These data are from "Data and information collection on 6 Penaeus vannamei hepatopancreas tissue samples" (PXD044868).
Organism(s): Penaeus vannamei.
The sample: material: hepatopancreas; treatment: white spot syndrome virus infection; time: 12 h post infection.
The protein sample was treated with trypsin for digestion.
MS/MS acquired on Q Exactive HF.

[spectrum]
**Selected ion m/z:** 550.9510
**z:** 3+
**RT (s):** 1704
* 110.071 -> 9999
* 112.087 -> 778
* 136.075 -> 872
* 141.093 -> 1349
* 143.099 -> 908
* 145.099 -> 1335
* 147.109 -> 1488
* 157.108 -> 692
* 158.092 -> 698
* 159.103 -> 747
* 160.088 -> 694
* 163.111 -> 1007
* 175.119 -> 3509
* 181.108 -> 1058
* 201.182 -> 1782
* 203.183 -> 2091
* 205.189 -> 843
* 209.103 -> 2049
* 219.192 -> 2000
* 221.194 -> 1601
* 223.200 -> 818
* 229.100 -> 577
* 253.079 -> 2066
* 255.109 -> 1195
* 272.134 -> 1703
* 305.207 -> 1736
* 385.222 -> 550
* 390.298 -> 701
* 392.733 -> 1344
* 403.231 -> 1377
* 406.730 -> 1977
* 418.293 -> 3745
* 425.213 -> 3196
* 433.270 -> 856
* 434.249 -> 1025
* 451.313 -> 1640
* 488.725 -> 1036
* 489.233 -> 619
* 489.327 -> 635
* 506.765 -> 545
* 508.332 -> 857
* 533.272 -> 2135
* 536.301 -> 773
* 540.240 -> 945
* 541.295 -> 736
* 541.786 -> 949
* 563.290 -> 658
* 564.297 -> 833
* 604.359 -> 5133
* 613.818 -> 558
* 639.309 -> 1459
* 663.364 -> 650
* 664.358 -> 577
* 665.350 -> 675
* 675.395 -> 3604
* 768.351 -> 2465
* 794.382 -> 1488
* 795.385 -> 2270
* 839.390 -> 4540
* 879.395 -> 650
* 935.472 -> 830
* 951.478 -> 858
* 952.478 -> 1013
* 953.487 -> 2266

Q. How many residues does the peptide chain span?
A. A total of 12 residues.

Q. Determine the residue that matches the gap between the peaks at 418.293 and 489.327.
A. For a gap of 71.034, the match is alanine (A), with residue mass 71.037.

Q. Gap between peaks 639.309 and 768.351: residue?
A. The step is 129.042; glutamate (E) has residue mass 129.043 and matches it.

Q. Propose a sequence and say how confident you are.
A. [+304.2054]-IADAHAEVDYSR
Probability: 0.99

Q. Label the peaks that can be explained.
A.
110.07,imm H
112.09,imm R-17
136.08,imm Y
157.11,y1-18
158.09,y1-17
175.12,y1
181.11,internal AH-28
209.10,internal AH
390.30,a1
406.73,b5(2+)
418.29,b1
425.21,y3
488.73,y8(2+)
489.33,b2
506.77,b7(2+)
540.24,y4
604.36,b3
613.82,b9(2+)
639.31,y5
675.40,b4
768.35,y6
839.39,y7

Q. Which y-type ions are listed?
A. y1, y3, y4, y5, y6, y7 and y8.

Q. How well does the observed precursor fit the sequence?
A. The calculated m/z equals 550.9511; accordingly, the error equals -0.3 ppm.